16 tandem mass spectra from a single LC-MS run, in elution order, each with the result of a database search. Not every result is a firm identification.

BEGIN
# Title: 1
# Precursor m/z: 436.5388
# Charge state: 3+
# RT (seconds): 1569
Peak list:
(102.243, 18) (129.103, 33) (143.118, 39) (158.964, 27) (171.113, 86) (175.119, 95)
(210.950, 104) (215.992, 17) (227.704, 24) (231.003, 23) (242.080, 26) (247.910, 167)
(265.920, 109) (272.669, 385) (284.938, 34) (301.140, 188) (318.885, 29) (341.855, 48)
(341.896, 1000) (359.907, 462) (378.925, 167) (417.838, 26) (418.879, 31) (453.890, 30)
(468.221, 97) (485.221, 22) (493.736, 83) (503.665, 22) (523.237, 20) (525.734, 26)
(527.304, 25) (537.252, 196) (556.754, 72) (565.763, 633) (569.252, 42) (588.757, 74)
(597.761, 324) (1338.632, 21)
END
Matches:
1) LGSDM(+15.99)EDVRNR: 99%
Modified residues: oxidation on M5
Precursor error: +0.8 ppm
Assignments: 143.118 a2, 171.113 b2, 175.119 y1, 272.669 y4^2+, 468.221 y7^2+, 493.736 y8-CH4SO^2+, 525.734 y8^2+, 527.304 y4-NH3, 537.252 y9-CH4SO^2+, 565.763 y10-CH4SO^2+, 569.252 y9^2+, 588.757 y10-H2O^2+, 597.761 y10^2+

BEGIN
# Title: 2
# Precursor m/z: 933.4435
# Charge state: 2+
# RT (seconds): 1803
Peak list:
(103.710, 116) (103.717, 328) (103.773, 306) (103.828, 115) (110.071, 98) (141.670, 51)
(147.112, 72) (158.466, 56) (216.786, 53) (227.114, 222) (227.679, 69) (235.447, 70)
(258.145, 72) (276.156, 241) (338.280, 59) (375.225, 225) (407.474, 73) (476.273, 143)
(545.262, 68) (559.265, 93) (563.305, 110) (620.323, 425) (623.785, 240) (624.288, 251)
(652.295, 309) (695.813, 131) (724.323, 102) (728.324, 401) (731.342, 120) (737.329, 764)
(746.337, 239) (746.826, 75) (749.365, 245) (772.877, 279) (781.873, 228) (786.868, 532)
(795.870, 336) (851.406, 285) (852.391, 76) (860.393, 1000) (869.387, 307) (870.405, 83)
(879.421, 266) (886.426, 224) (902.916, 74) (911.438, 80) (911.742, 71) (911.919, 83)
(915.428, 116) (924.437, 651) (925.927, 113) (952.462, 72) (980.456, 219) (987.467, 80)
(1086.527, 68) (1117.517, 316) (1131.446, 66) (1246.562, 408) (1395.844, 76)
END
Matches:
1) SRFTC(+57.02)QVTHEGSTVEK: 99%
Modified residues: carbamidomethylation on C5
Precursor error: -0.7 ppm
Assignments: 110.071 H immonium, 147.112 y1, 227.114 b2-NH3, 258.145 y2-H2O, 276.156 y2, 375.225 y3, 476.273 y4, 559.265 b9^2+, 563.305 y5, 620.323 y6, 623.785 b10^2+, 624.288 a5, 652.295 b5, 695.813 b12^2+, 737.329 b13-H2O^2+, 746.337 b13^2+, 749.365 y7, 786.868 b14-H2O^2+, 795.870 b14^2+, 860.393 b15^2+, 869.387 y8-NH3, 879.421 b7, 886.426 y8, 924.437 precursor-H2O^2+, 952.462 a8, 980.456 b8, 987.467 y9, 1086.527 y10, 1117.517 b9, 1246.562 b10

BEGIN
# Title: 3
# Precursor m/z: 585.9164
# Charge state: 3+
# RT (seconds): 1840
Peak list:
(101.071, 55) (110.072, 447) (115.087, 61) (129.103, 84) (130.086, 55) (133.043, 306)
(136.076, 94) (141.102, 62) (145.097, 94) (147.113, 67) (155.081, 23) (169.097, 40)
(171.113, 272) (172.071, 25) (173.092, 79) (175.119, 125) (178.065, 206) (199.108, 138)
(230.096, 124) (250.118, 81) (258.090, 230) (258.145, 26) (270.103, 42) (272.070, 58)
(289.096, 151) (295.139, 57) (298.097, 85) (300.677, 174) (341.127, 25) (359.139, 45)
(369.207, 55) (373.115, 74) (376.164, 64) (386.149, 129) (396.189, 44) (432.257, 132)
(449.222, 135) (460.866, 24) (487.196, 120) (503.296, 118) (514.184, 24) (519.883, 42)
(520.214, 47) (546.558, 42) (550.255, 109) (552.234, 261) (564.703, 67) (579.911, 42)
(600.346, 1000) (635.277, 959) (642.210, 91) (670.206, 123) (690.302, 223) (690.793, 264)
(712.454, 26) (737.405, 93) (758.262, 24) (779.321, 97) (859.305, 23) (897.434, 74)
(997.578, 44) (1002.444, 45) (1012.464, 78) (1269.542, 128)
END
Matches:
1) TPC(+57.02)QPC(+57.02)DC(+57.02)HPAGSLR: 99%
Modified residues: carbamidomethylation on C3, carbamidomethylation on C6 and carbamidomethylation on C8
Precursor error: -0.8 ppm
Assignments: 101.071 Q immonium, 110.072 H immonium, 133.043 C(cam) immonium, 141.102 PA-CO internal, 169.097 PA internal, 171.113 a2, 175.119 y1, 199.108 b2, 230.096 PC(+57.02)-CO internal, 258.090 PC(+57.02) internal, 258.145 GSL internal, 270.103 C(+57.02)H-CO internal, 289.096 C(+57.02)Q internal, 298.097 C(+57.02)H internal, 300.677 y6^2+, 341.127 b3-H2O, 359.139 b3, 369.207 y7^2+, 373.115 PC(+57.02)D internal, 386.149 PC(+57.02)Q internal, 432.257 y4, 449.222 y8^2+, 487.196 b4, 503.296 y5, 519.883 y13^3+, 520.214 y13^3+ isotope, 552.234 y14^3+, 579.911 precursor-H2O^3+, 600.346 y6, 635.277 y11^2+, 670.206 PC(+57.02)DC(+57.02)H internal, 690.302 y12-H2O^2+, 690.793 y12-NH3^2+, 737.405 y7, 758.262 PC(+57.02)QPC(+57.02)D internal, 779.321 y13^2+, 859.305 b7, 897.434 y8, 1012.464 y9, 1269.542 y11

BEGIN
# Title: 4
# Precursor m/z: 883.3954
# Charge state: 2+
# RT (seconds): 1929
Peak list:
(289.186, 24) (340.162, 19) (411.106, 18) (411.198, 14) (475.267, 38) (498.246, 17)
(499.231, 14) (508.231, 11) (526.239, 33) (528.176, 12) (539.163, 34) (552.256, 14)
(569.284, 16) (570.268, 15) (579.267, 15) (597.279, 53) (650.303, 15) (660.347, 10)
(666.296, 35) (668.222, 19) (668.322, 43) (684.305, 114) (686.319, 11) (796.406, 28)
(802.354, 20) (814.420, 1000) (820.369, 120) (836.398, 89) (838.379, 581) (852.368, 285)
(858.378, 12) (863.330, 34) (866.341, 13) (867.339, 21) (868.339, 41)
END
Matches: no peptide assigned

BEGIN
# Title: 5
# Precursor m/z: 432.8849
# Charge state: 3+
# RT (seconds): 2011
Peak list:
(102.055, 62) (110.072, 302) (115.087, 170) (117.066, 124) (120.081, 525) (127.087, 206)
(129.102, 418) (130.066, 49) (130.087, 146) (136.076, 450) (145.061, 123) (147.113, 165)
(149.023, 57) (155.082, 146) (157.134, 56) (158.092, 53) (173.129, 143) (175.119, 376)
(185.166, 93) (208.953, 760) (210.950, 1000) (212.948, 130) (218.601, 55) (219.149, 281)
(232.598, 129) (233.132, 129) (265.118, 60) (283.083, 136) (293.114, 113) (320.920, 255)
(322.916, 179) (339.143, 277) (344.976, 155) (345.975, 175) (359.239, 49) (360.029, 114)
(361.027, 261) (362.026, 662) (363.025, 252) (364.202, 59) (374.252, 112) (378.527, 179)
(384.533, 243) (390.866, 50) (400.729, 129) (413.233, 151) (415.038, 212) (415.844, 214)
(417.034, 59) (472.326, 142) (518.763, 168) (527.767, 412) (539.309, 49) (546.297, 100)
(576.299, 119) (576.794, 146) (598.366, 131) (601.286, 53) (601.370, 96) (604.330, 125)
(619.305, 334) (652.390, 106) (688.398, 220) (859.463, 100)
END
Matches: no reliable match

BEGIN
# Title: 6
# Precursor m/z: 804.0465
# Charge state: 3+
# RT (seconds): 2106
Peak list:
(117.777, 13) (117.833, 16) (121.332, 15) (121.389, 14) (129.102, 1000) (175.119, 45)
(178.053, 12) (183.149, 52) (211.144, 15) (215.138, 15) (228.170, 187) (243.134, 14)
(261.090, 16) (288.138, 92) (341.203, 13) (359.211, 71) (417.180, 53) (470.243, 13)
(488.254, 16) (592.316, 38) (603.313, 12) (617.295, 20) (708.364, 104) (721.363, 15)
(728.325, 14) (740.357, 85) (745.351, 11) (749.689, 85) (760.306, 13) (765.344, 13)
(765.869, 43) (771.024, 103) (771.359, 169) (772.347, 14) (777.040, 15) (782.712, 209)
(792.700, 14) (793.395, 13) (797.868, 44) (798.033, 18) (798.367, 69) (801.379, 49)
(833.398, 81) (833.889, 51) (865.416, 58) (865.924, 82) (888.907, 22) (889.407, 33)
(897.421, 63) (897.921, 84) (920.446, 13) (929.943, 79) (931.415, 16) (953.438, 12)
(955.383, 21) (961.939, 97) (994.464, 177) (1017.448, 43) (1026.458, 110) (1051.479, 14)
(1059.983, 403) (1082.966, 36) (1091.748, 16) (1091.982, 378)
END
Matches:
1) VKMEEQADQM(+15.99)RQQAEAFQAR: 99%
Modified residues: oxidation on M10
Precursor error: +0.5 ppm
Assignments: 175.119 y1, 211.144 b2-NH3, 228.170 b2, 341.203 b3-H2O, 359.211 b3, 470.243 b4-H2O, 488.254 b4, 592.316 y5, 617.295 b5, 708.364 y12-CH4SO^2+, 721.363 y6, 728.325 b6-NH3, 740.357 y12^2+, 745.351 b6, 765.869 y13-CH4SO^2+, 771.024 y19^3+, 771.359 y19^3+ isotope, 782.712 precursor-CH4SO^3+, 797.868 y13^2+, 798.033 precursor-H2O^3+, 798.367 precursor-NH3^3+, 833.398 y14^2+, 865.416 y15-CH4SO^2+, 865.924 y15-CH4SO^2+ isotope, 888.907 y15-NH3^2+, 889.407 y15-NH3^2+ isotope, 897.421 y15^2+, 897.921 y15^2+ isotope, 920.446 y8, 929.943 y16-CH4SO^2+, 931.415 b8, 953.438 y16-NH3^2+, 961.939 y16^2+, 994.464 y17-CH4SO^2+, 1017.448 y17-H2O^2+, 1026.458 y17^2+, 1059.983 y18-CH4SO^2+, 1082.966 y18-H2O^2+, 1091.982 y18^2+

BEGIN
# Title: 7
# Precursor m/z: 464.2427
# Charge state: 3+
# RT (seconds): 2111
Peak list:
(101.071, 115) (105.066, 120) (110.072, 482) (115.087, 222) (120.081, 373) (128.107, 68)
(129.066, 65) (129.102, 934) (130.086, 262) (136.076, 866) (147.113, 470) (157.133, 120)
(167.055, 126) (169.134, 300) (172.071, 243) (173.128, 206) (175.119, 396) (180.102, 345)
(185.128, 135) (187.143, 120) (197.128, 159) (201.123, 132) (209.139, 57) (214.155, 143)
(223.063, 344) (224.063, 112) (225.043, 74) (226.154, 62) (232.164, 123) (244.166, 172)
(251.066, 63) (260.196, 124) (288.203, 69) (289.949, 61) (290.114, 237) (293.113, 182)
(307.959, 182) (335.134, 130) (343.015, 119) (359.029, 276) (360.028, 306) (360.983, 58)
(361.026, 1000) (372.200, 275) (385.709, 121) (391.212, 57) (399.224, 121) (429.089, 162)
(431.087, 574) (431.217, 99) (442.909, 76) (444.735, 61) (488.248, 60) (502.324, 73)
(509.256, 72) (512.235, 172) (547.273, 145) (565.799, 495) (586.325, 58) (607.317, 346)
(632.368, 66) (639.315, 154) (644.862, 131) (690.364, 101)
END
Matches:
1) IM(+15.99)LENQSDRLR: 85%
Modified residues: oxidation on M2
Precursor error: +2.0 ppm
Assignments: 101.071 Q immonium, 175.119 y1, 197.128 b2-CH4SO, 288.203 y2, 442.909 precursor-CH4SO^3+, 444.735 y7^2+, 509.256 y8^2+, 565.799 y9^2+, 607.317 y10-CH4SO^2+, 639.315 y10^2+

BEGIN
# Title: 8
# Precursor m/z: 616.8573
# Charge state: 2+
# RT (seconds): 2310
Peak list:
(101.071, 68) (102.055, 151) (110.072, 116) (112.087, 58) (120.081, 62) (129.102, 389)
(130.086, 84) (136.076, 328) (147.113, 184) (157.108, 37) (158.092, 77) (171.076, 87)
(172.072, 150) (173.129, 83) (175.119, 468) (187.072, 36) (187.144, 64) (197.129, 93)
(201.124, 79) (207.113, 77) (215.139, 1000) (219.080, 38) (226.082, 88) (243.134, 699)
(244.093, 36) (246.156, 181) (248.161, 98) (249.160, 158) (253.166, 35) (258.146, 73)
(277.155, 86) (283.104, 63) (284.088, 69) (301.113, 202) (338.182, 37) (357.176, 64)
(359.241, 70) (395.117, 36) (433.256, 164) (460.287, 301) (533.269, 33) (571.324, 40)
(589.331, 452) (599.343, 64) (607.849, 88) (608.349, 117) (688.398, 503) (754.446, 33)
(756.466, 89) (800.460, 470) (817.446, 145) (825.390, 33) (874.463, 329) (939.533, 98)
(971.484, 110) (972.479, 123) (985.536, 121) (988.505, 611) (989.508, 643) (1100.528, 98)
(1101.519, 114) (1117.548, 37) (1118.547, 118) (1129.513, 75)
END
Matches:
1) YLRPLLQSSR: 90%
Modified residues: none
Precursor error: -3.0 ppm
Assignments: 101.071 Q immonium, 112.087 R-NH3 immonium, 136.076 Y immonium, 157.108 y1-H2O, 158.092 y1-NH3, 175.119 y1, 249.160 a2, 277.155 b2, 433.256 b3, 607.849 precursor-H2O^2+, 608.349 precursor-NH3^2+, 800.460 y7, 939.533 y8-NH3
Probable second peptide in the scan: LENGEVETIAR (2+, m/z 615.82): 243.134 b2, 246.156 y2, 357.176 b3, 359.241 y3, 460.287 y4, 589.331 y5, 688.398 y6, 817.446 y7, 874.463 y8, 988.505 y9, 1117.548 y10

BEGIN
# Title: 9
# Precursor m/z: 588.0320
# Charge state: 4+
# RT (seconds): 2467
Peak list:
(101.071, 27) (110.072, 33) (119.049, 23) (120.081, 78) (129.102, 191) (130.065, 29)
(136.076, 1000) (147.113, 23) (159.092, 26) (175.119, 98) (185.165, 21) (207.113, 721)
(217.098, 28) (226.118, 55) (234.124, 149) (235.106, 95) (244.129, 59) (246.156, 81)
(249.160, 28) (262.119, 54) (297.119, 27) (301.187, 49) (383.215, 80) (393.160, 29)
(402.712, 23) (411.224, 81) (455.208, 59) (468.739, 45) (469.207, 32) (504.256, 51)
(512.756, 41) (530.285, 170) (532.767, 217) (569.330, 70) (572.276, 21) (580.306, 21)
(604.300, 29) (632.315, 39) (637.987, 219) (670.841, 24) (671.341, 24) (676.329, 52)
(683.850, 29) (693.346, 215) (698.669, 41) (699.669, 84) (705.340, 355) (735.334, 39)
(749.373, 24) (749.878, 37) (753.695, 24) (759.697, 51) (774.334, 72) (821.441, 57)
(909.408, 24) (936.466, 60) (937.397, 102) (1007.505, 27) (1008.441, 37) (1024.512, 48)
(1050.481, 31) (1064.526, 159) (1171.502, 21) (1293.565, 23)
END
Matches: unassigned

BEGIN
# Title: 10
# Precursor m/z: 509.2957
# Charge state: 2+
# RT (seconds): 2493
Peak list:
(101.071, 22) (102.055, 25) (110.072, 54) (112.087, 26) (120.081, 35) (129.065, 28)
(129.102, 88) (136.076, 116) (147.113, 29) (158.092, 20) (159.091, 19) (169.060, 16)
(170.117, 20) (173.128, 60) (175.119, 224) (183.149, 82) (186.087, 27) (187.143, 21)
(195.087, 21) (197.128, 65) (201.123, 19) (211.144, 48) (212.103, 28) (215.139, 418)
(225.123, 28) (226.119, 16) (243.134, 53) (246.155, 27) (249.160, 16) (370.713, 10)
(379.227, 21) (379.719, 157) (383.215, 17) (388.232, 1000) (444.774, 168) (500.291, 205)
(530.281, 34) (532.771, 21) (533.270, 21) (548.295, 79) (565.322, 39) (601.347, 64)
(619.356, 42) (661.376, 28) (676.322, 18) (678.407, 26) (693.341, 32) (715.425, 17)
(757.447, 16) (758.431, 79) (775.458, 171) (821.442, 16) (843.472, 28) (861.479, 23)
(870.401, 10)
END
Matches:
1) EIPLSFRR: 90%
Modified residues: none
Precursor error: +0.1 ppm
Assignments: 102.055 a1, 112.087 R-NH3 immonium, 120.081 F immonium, 158.092 y1-NH3, 173.128 LS-CO internal, 175.119 y1, 183.149 IP-CO internal, 201.123 LS internal, 211.144 IP internal, 215.139 a2, 225.123 b2-H2O, 243.134 b2, 379.227 y6-H2O^2+, 379.719 y6-NH3^2+, 388.232 y6^2+, 444.774 y7^2+, 500.291 precursor-H2O^2+, 548.295 y4-NH3, 565.322 y4, 601.347 PLSFR internal, 661.376 y5-NH3, 678.407 y5, 757.447 y6-H2O, 758.431 y6-NH3, 775.458 y6, 843.472 b7

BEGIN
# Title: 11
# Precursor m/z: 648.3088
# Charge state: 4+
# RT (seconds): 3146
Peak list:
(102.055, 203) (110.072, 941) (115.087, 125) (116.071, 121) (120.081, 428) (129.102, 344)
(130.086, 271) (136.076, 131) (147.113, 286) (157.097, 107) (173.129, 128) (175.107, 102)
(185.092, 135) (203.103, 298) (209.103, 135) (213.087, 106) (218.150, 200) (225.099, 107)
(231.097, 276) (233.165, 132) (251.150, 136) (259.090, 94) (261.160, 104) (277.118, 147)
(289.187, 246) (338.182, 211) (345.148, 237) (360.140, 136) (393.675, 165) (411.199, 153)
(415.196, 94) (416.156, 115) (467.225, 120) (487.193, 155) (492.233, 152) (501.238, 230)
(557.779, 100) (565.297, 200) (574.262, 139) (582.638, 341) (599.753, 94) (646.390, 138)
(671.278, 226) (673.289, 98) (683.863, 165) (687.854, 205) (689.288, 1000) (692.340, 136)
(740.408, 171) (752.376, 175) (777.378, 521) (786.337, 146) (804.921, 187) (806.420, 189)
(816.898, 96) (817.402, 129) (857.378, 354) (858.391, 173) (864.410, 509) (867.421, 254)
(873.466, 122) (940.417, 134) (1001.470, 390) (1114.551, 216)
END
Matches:
1) TTAHYDPATEEFILHSPDFEAAK: 99%
Modified residues: none
Precursor error: +1.4 ppm
Assignments: 102.055 E immonium, 110.072 H immonium, 120.081 F immonium, 129.102 y1-H2O, 130.086 y1-NH3, 136.076 Y immonium, 147.113 y1, 175.107 a2, 185.092 b2-H2O, 203.103 b2, 209.103 AH internal, 213.087 DP internal, 218.150 y2, 225.099 HS internal, 231.097 TE internal, 233.165 FI-CO internal, 251.150 LH internal, 259.090 EE internal, 261.160 FI internal, 277.118 EF internal, 289.187 y3, 338.182 LHS internal, 345.148 b6^2+, 360.140 TEE internal, 393.675 b7^2+, 411.199 b4, 416.156 HYD internal, 487.193 AHYD internal, 492.233 y9-H2O^2+, 501.238 y9^2+, 557.779 y10^2+, 565.297 y5, 574.262 b5, 599.753 b11-H2O^2+, 671.278 b6-H2O, 673.289 b12-H2O^2+, 687.854 y12^2+, 689.288 b6, 752.376 y13^2+, 777.378 y7, 786.337 b7, 816.898 y14^2+, 817.402 y14^2+ isotope, 857.378 b8, 864.410 y8, 867.421 y15^2+, 940.417 b9-H2O, 1001.470 y9, 1114.551 y10

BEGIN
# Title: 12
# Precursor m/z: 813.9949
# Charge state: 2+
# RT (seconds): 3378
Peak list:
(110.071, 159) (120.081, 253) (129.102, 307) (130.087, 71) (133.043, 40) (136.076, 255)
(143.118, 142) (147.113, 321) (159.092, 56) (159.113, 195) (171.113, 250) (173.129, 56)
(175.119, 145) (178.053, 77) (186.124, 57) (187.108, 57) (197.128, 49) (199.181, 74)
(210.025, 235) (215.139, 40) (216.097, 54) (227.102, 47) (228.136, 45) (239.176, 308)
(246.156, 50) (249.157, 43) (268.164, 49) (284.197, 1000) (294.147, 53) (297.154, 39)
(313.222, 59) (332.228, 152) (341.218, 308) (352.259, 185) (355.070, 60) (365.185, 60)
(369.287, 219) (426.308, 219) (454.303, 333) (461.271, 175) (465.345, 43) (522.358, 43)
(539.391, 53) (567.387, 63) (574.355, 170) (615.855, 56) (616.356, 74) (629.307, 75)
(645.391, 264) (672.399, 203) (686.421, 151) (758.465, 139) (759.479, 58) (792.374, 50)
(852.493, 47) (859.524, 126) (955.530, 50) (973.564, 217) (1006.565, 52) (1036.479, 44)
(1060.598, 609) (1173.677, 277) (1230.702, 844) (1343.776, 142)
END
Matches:
1) LGLLGLSNTIALEGKK: 99%
Modified residues: none
Precursor error: +2.2 ppm
Assignments: 129.102 y1-H2O, 130.087 y1-NH3, 143.118 a2, 147.113 y1, 171.113 b2, 186.124 GK internal, 197.128 TI-H2O internal, 215.139 TI internal, 216.097 NT internal, 284.197 b3, 332.228 y3, 341.218 GLLG internal, 426.308 a5, 454.303 b5, 461.271 y4, 539.391 a6, 567.387 b6, 574.355 y5, 615.855 y12^2+, 616.356 y12^2+ isotope, 645.391 y6, 672.399 y13^2+, 859.524 y8, 973.564 y9, 1060.598 y10, 1173.677 y11, 1230.702 y12, 1343.776 y13

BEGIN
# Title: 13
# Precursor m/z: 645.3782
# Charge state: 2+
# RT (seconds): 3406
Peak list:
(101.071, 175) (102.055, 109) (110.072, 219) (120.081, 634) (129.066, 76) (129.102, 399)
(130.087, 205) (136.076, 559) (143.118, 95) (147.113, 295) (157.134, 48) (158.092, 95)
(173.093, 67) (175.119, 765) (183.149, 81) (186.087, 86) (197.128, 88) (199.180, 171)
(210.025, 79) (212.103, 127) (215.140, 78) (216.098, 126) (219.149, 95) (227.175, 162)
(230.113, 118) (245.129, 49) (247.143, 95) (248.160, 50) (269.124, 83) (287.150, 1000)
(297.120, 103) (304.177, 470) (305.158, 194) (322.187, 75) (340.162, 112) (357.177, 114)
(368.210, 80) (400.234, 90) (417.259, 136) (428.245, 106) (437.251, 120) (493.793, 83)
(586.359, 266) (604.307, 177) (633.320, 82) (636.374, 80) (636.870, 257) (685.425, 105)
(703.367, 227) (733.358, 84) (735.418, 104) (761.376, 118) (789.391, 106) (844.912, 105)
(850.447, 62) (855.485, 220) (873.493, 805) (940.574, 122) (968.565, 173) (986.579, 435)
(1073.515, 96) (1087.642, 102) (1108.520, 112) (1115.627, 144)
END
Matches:
1) FRIPLNNIFR: 99%
Modified residues: none
Precursor error: +1.1 ppm
Assignments: 120.081 F immonium, 158.092 y1-NH3, 175.119 y1, 287.150 b2-NH3, 304.177 b2, 305.158 y2-NH3, 322.187 y2, 400.234 b3-NH3, 417.259 b3, 428.245 b7^2+, 437.251 y7^2+, 493.793 y8^2+, 636.374 precursor-H2O^2+, 636.870 precursor-NH3^2+, 855.485 b7, 873.493 y7, 940.574 a8, 968.565 b8, 986.579 y8, 1087.642 a9, 1115.627 b9

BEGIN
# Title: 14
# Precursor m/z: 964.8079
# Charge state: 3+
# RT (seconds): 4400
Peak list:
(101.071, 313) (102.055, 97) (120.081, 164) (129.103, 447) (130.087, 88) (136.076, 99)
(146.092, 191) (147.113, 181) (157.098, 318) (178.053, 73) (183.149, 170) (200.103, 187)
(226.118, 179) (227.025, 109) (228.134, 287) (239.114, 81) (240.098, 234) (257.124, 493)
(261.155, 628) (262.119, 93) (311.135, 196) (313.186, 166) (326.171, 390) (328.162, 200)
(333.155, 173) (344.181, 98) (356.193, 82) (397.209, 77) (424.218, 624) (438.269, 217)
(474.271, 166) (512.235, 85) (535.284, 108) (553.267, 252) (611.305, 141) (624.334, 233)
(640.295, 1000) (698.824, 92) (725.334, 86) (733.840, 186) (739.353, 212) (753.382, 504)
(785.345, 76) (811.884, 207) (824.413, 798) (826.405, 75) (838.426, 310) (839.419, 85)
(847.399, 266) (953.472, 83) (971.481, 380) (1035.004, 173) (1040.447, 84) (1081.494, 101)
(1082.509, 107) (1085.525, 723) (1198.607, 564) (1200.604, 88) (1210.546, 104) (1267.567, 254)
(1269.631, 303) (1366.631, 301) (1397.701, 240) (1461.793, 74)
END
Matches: no confident match

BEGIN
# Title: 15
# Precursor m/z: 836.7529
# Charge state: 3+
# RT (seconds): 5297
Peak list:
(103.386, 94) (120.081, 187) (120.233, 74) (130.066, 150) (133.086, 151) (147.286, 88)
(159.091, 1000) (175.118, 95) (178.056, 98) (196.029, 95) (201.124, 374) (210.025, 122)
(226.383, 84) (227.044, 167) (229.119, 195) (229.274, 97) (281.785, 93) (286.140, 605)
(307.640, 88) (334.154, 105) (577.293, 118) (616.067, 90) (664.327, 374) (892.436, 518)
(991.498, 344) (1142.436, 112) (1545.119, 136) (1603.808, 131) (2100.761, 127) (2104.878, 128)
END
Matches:
1) DLGIFWLNAAETWVDISSNTAGK: 90%
Modified residues: none
Precursor error: +1.4 ppm
Assignments: 120.081 F immonium, 159.091 W immonium, 201.124 a2, 229.119 b2, 286.140 b3, 334.154 FW internal, 577.293 y6, 664.327 y7, 892.436 y9, 991.498 y10

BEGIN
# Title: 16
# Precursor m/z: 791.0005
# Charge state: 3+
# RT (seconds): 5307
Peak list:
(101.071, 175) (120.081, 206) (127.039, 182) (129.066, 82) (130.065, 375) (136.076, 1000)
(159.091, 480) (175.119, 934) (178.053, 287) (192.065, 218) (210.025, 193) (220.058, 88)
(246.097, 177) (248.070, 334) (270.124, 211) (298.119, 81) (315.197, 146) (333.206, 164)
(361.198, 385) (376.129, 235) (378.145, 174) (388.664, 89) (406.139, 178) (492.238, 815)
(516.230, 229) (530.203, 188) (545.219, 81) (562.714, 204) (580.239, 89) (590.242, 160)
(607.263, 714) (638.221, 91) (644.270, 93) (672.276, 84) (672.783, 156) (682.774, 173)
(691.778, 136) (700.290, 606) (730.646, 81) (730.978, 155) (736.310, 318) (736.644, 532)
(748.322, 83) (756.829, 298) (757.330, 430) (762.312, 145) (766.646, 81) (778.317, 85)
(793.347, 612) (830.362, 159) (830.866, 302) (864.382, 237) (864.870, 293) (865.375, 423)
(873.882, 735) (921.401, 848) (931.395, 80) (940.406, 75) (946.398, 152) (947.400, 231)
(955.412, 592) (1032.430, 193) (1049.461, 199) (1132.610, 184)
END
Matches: no peptide assigned

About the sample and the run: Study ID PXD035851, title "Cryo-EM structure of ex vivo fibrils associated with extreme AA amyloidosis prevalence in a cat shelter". This one is from Felis catus. Sample details: strain: domestic short hair; material: kidney; health: AA amyloidosis with renal failure; setting: animal shelter. Protease: trypsin. Mass spectrometer Q Exactive, fragmentation HCD.